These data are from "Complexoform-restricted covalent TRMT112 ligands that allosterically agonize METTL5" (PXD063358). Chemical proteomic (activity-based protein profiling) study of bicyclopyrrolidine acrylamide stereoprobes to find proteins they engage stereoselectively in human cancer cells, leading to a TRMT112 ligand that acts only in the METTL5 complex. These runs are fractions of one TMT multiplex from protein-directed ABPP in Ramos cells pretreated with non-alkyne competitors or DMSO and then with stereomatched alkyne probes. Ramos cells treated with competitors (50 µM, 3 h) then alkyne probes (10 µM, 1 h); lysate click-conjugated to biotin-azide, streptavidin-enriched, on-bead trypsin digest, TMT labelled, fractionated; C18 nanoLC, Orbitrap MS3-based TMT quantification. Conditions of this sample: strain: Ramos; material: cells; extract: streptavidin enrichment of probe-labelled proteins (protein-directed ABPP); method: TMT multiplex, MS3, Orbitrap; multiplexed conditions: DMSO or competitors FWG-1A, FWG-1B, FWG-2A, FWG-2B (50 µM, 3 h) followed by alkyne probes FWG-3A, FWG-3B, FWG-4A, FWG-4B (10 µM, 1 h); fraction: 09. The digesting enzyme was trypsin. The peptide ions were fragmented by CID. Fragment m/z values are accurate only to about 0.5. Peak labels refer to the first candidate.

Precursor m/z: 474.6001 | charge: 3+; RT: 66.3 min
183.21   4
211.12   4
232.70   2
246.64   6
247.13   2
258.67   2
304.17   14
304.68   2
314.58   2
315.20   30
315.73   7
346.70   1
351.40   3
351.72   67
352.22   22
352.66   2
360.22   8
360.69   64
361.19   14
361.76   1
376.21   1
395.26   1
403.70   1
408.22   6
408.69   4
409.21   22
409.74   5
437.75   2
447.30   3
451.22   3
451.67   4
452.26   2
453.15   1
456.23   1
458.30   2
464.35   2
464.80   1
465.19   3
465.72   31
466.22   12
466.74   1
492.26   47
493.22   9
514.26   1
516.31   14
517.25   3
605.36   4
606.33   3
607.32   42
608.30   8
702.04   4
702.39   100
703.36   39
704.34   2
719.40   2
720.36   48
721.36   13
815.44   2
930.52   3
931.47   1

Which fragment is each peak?
246.64	y4^2
304.17	b3^2
351.72	y6^2
360.69	b4^2
408.22	y7^2
409.21	b5^2
447.30	b2
465.72	b6^2
492.26	y4
493.22	y4 M+1
605.36	y5
607.32	b3
608.30	b3 M+1
702.39	y6
703.36	y6 M+1
720.36	b4
721.36	b4 M+1
930.52	b6
931.47	b6 M+1

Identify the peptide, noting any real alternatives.
[TMTpro]-AAC[Carbamidomethyl]LPLPGYR
P(correct): 99%
Other candidates: none close

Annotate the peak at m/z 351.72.
The peak at m/z 351.72 is assigned to y6^2, which represents the last 6 residues (PLPGYR), charge 2+.